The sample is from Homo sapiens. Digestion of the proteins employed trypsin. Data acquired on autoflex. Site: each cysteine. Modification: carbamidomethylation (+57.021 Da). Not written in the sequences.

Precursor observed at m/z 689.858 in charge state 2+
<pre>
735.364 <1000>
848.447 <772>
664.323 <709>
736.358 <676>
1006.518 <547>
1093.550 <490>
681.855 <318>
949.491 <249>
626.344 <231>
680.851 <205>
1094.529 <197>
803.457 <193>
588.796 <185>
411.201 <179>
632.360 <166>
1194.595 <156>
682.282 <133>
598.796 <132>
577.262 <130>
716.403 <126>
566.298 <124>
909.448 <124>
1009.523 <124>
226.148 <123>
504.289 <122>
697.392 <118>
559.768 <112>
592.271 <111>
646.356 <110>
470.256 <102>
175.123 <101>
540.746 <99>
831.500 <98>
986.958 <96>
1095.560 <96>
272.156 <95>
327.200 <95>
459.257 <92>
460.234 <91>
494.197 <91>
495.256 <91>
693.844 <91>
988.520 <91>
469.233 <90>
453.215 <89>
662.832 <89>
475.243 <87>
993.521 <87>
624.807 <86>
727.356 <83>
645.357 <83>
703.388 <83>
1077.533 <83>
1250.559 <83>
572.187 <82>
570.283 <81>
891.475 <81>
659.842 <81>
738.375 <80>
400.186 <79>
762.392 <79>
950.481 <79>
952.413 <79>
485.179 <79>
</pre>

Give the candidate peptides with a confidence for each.
LATSGTLAGIMGMR, probability 99%

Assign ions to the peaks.
y9++ at 475.243 | y10-NH3++ at 495.256 | y12-H2O++ at 588.796 | y13-NH3++ at 624.807 | b7-H2O at 626.344 | y6 at 664.323 | precursor-H2O++ at 680.851 | b8-H2O at 697.392 | y7 at 735.364 | y8 at 848.447 | y9 at 949.491 | y10-H2O at 988.520 | y10 at 1006.518 | y11 at 1093.550 | y12 at 1194.595

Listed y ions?
y6, y7, y8, y9, y10, y11 and y12.